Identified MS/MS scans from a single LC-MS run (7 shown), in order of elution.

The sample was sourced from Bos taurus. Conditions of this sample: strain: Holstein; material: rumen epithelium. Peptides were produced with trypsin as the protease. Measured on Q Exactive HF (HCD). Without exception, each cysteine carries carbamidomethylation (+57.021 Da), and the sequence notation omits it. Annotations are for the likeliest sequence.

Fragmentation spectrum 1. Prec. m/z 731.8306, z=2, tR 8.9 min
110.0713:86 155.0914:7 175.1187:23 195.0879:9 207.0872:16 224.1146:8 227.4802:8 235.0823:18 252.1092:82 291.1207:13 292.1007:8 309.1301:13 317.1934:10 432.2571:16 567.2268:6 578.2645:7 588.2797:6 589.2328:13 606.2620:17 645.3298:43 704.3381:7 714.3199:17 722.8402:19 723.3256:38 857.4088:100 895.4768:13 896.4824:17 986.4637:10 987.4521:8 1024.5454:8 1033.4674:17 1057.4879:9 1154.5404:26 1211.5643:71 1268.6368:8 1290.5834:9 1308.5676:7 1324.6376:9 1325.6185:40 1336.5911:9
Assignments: y1 +R (175.1187) | y3 +AA (317.1934) | y7 (645.3298) | y9 +PD (857.4088) | y11 +AE (1057.4879) | y12 +P (1154.5404) | y13 +G (1211.5643) | b2 +HN (252.1092) | b3 +G (309.1301) | b6 +PAE (606.2620) | y14-NH3 (1308.5676) | b2-NH3 (235.0823) | b3-H2O (291.1207) | b3-NH3 (292.1007) | b6-NH3 (589.2328) | a2 (224.1146) | a6 (578.2645) | parent-NH3++ (723.3256) | imm(H) (110.0713)
ID: HNGPAEPDGAAEAAR
Assignment confidence: 90%
Mods: none; Source protein: Plakophilin-3 (PKP3, Q08DQ0); Species: Bos taurus; Order not fixed by the main ion series: H1-N2, A5-E6, P7-D8, G9-E12

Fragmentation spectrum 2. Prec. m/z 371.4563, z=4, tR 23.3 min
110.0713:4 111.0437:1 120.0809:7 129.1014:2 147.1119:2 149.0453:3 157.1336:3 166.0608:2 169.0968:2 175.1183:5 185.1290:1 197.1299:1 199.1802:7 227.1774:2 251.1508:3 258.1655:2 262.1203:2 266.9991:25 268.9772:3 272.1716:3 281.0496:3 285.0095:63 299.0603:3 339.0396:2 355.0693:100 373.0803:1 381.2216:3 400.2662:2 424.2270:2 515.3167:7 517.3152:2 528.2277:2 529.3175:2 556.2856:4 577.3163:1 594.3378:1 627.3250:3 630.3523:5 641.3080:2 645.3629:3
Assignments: y1 +R (175.1183) | y2 +P (272.1716) | y3 +K (400.2662) | y4 +E (529.3175) | y5 +T (630.3523) | y10+++ (424.2270) | y10-NH3++ (627.3250) | imm(H) (110.0713) | imm(F) (120.0809)
ID: VLHFNEITEKPR
Assignment confidence: 90%
Mods: none; Order not fixed by the main ion series: V1-L2, H3-I7

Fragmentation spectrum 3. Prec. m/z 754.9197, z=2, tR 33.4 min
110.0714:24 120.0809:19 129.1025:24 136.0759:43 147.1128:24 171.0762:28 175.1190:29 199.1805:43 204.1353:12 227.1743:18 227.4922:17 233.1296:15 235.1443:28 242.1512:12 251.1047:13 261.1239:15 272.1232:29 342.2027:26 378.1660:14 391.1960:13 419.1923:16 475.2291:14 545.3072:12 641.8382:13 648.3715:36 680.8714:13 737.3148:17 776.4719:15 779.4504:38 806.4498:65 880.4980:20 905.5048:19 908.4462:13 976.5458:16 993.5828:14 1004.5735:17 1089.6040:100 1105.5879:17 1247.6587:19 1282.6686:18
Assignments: y1 +K (147.1128) | y5 (648.3715) | y6 +K (776.4719) | y7 +E (905.5048) | y8 +V (1004.5735) | y10 +DY (1282.6686) | y10++ (641.8382) | b2 +LL (227.1743) | b3 +D (342.2027) | y1-H2O (129.1025) | a2 (199.1805) | int(DYV) (378.1660) | imm(Y) (136.0759)
ID: LLDYVEKPLYQK
Assignment confidence: 99%
Mods: none; Source protein: Serine/threonine-protein kinase VRK1 (VRK1, Q32PI1); Species: Bos taurus; Order not fixed by the main ion series: P8-Q11

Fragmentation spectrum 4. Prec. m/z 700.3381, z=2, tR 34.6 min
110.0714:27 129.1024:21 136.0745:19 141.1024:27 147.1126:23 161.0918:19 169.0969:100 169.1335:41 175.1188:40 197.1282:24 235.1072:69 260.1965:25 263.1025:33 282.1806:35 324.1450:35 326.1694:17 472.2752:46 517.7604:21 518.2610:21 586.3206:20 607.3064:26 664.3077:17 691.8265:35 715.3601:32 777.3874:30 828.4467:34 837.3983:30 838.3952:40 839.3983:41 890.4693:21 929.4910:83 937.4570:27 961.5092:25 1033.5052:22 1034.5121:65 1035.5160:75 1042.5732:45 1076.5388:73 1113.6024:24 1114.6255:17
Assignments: y1 +R (175.1188) | y5 (664.3077) | y6 +L (777.3874) | y7 +L (890.4693) | y8 +A (961.5092) | y9 +D (1076.5388) | y10++ +H (607.3064) | b2 +WH (324.1450) | parent-NH3++ (691.8265) | imm(H) (110.0714)
ID: WHDALLLCESR
Assignment confidence: 99%
Mods: only the fixed ones; Source protein: C-type mannose receptor 2 (MRC2, A0A3Q1M5H7); Species: Bos taurus; Order not fixed by the main ion series: L7-S10
Probable second peptide in the scan: STPAITLENPDIK (2+, m/z 699.88): y1 (147.1126) | y2 (260.1965) | y4 (472.2752) | y5 (586.3206) | y6 (715.3601) | y7 (828.4467) | y8 (929.4910) | y9 (1042.5732)

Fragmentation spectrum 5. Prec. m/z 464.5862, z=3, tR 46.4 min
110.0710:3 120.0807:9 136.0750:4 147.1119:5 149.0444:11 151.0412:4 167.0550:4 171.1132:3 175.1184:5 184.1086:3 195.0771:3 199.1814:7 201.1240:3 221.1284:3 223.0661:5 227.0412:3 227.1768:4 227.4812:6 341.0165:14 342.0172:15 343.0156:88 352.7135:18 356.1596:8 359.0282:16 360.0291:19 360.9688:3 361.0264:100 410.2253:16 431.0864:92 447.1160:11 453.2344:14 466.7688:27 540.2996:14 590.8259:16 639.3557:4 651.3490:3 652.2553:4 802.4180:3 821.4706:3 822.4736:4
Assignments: y1 +R (175.1184) | y5++ (352.7135) | y6++ +D (410.2253) | y7++ +L (466.7688) | y8++ +F (540.2996) | y9++ +T (590.8259) | y10++ +P (639.3557) | y6-NH3 (802.4180) | b2-NH3 (195.0771) | a2 (184.1086) | imm(F) (120.0807) | imm(Y) (136.0750)
ID: NPTFLDYIRPR
Assignment confidence: 99%
Mods: none; Source protein: O-acyltransferase (SOAT1, F6QEN6); Species: Bos taurus; Order not fixed by the main ion series: Y7-P10

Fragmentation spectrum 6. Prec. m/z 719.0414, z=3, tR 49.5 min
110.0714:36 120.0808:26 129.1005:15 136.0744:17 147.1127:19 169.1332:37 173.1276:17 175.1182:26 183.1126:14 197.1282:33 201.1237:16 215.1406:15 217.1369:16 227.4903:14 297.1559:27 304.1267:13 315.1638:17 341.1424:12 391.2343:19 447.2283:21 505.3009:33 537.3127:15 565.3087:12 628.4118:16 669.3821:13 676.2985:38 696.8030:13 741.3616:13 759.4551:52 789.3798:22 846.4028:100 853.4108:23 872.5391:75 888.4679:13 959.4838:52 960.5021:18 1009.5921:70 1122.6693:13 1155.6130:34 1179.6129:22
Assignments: y1 +R (175.1182) | y5 (447.2283) | y7 +ND (676.2985) | y8 +L (789.3798) | y9 +G (846.4028) | y10 +I (959.4838) | y12 +PV (1155.6130) | b12-NH3 (1179.6129) | a2 (217.1369)
ID: IMDQALTVGAPVIGLNDSGGAR
Assignment confidence: 90%
Mods: none; Source protein: Propionyl-CoA carboxylase beta chain, mitochondrial (PCCB, Q2TBR0); Species: Bos taurus; Order not fixed by the main ion series: I1-A10, P11-V12, N16-D17, S18-A21

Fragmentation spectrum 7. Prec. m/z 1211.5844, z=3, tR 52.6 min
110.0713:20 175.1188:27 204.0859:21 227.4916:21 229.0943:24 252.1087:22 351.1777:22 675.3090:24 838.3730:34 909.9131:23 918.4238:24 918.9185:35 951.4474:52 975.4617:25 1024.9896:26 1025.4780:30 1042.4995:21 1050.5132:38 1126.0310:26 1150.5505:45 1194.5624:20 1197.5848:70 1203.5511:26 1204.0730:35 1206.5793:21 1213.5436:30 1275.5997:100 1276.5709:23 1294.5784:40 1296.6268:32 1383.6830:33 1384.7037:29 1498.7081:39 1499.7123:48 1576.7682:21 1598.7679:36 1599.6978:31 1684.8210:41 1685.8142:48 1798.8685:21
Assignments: y1 +R (175.1188) | y5 (675.3090) | y6 +Y (838.3730) | y7 +L (951.4474) | y8 +V (1050.5132) | y9 +F (1197.5848) | y11 +SV (1383.6830) | y12 +D (1498.7081) | y14 +SV (1684.8210) | b11 (1294.5784) | b16++ (918.4238) | b11-H2O (1276.5709) | b16-NH3++ (909.9131) | imm(H) (110.0713) | b16++ isotope (918.9185) | y12 isotope (1499.7123) | y14 isotope (1685.8142)
ID: ECLHDDSRPALPSTQQLSVDSVFVLYNQEER
Assignment confidence: 90%
Mods: only the fixed ones; Source protein: Nidogen-1 (NID1, A6QNS6); Species: Bos taurus; Order not fixed by the main ion series: E1-L11, P12-Q16, S18-V19, S21-V22, N27-E30